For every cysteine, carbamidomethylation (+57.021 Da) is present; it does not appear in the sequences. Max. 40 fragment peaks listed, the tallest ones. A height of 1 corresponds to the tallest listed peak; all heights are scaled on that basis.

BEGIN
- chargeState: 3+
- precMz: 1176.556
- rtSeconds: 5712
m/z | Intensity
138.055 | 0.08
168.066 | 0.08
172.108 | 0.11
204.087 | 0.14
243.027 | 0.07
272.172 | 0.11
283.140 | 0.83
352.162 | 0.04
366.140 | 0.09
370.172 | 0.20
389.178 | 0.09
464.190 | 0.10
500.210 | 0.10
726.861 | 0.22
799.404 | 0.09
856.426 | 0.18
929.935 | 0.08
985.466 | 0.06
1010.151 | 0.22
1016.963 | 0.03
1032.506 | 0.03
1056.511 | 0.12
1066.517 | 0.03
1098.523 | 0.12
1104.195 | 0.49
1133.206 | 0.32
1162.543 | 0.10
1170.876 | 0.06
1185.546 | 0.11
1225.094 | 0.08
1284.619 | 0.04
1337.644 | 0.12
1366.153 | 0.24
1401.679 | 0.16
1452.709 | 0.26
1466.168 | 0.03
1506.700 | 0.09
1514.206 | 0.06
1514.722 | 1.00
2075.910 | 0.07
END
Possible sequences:
1. (+43.01)-SSPGQPEAGPEGAQERPSQAAPAVEAEGPGSSQAPR - high
Calculated monoisotopic mass: 3526.6309 Da; Matched intensity: 75%; Bonds covered: 15 of 35; Observed mass: 3526.646 Da; Stretches of unproven order: P3-Q5, P6-E7, P10-A21, P22-A23, P29-Q33, P35-R36
Interpreted peaks:
- y2, 272.172
- y3++, 172.108
- y8, 799.404
- y9, 856.426
- y10, 985.466
- y11, 1056.511
- y12, 1185.546
- y13, 1284.619
- y15, 1452.709
- y15++, 726.861
- y27++, 1337.644
- y28++, 1366.153
- y29++, 1401.679
- y31++, 1514.722
- y34+++, 1104.195
- y35+++, 1133.206
- b5, 500.210
- precursor-NH3+++, 1170.876
- PGQ internal, 283.140
- SPGQ internal, 370.172

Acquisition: The sample derives from Homo sapiens. Enzyme used for proteolysis: trypsin. Fragmentation = HCD.